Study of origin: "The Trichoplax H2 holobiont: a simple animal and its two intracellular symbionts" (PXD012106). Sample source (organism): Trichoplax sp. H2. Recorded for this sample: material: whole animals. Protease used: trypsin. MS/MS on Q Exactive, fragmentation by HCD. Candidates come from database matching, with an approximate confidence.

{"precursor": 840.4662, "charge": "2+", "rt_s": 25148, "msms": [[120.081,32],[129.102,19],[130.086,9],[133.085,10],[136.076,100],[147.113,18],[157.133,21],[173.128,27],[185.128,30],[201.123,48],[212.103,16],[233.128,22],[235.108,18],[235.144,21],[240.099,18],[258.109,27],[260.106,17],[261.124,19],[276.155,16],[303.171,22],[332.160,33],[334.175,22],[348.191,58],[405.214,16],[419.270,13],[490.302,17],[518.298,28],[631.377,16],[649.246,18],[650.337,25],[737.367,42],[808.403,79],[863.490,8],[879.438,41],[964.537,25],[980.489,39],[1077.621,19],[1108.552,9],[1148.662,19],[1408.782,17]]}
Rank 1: SLAPYAITVIEDLFK
Confidence: high, 99%
Not ruled out: -
Calculated monoisotopic mass: 1678.9182 Da
Error: -0.2 ppm
Share of listed intensity explained: 36%
Cleavages seen: 7 of 14
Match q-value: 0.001
From protein: Transmembrane protein 214 (TRIADDRAFT_58240, B3S190)
Observed mass: 1678.918 Da
Peak labels:
immonium F	120.081
y1-H2O	129.102
y1-NH3	130.086
immonium Y	136.076
y1	147.113
a2	173.128
b2	201.123
int(APY)	332.160
y7	863.490
y8	964.537
y9	1077.621
y10	1148.662
y12	1408.782
Probably co-isolated: LAYVALDFEQEMQTAASSSSLEK (3+, m/z 840.07): b2 185.128, y2 276.155, b3 348.191, b5 518.298, y6 650.337, y7 737.367, y8 808.403, y9 879.438, y10 980.489, y11 1108.552